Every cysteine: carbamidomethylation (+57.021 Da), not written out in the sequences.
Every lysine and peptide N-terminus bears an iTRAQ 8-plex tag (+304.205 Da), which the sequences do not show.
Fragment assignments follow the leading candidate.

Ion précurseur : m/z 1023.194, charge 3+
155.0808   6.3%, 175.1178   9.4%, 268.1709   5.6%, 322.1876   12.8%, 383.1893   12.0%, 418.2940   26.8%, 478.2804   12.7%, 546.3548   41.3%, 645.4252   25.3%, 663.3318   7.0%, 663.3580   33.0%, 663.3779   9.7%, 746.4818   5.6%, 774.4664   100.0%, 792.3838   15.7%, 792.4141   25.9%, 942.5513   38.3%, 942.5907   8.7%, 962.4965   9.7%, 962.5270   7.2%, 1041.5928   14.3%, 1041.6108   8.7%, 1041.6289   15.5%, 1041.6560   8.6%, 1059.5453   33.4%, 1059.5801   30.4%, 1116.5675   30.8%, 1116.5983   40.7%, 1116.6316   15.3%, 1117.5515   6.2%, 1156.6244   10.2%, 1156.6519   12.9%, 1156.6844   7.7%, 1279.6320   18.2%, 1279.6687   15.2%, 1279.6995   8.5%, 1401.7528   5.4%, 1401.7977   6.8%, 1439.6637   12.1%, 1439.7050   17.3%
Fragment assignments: 175.1178 is y1 +R; 322.1876 is y2 +F; 478.2804 is y4 +GV; 663.3580 is y6 +GQ; 792.4141 is y7 +E; 962.4965 is y9 +GI; 1059.5453 is y10 +P; 1116.5675 is y11 +G; 1279.6320 is y12 +Y; 1439.6637 is y13 +C; 418.2940 is b1 +L; 546.3548 is b2 +Q; 645.4252 is b3 +V; 774.4664 is b4 +E; 942.5513 is b6 +PA; 1041.6289 is b7 +V; 1156.6519 is b8 +D; 1401.7528 is b11 +TSG; 155.0808 is internal-GP; 383.1893 is internal-PAVD
Candidate sequences:
1) LQVEPAVDTSGVQCYGPGIEGQGVFR	firm
Share of listed intensity explained: 66%
Bonds covered: 18 of 25
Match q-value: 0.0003
Observed mass: 3066.560 Da

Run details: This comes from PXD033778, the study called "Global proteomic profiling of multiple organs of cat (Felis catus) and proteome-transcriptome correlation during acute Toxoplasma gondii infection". This one is from Felis catus. Conditions of this sample: time: 7 days post-infection. Proteins were proteolysed with trypsin. Spectra from TripleTOF 5600.